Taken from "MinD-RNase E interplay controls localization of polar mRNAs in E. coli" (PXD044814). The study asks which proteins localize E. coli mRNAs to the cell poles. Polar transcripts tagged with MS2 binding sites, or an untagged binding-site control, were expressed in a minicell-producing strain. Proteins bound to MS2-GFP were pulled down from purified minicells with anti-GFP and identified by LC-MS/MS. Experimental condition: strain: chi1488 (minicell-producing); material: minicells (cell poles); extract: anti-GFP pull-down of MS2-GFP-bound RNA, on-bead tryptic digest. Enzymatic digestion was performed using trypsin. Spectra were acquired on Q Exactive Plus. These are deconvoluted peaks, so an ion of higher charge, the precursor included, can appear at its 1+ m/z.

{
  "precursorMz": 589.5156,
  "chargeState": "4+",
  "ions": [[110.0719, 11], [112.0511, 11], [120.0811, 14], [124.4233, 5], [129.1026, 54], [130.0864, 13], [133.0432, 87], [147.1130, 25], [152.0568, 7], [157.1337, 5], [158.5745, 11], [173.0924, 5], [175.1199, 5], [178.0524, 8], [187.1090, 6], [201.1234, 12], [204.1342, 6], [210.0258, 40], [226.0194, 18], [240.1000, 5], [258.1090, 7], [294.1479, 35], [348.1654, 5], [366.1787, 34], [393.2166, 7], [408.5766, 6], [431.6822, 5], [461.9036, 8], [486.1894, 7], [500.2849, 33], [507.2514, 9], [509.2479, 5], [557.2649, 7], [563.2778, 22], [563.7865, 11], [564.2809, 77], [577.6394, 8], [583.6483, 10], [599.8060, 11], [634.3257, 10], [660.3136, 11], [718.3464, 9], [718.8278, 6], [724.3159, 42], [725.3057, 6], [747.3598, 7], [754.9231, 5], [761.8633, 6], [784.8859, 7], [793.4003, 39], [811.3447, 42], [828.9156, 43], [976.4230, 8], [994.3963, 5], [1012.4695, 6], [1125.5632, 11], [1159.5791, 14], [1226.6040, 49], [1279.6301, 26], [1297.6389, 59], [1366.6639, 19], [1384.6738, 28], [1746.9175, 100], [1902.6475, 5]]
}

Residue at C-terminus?
Lysine (K).

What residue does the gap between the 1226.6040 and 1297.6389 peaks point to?
The gap equals 71.0349 and corresponds to alanine (A), which has a residue mass of 71.0371.

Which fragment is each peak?
110.0719 (imm H) | 129.1026 (y1-H2O) | 130.0864 (y1-NH3) | 133.0432 (imm C(cam)) | 147.1130 (y1) | 173.0924 (TA internal) | 201.1234 (a2) | 294.1479 (y2) | 348.1654 (b3-H2O) | 366.1787 (b3) | 393.2166 (y3) | 486.1894 (y8²⁺) | 500.2849 (y5-CH4SO) | 507.2514 (y4) | 563.2778 (b9²⁺) | 564.2809 (y5) | 660.3136 (y6-CH4SO) | 724.3159 (y6) | 811.3447 (y7) | 1012.4695 (b8) | 1125.5632 (b9) | 1226.6040 (b10) | 1279.6301 (b11-H2O) | 1297.6389 (b11) | 1366.6639 (b12-H2O) | 1384.6738 (b12)

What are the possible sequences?
DIHPKYEEITASC[+57.0215]SC[+57.0215]GNVM[+15.9949]K
P(correct): 0.99
Not ruled out: n/a

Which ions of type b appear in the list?
b3, b8, b9, b10, b11 and b12.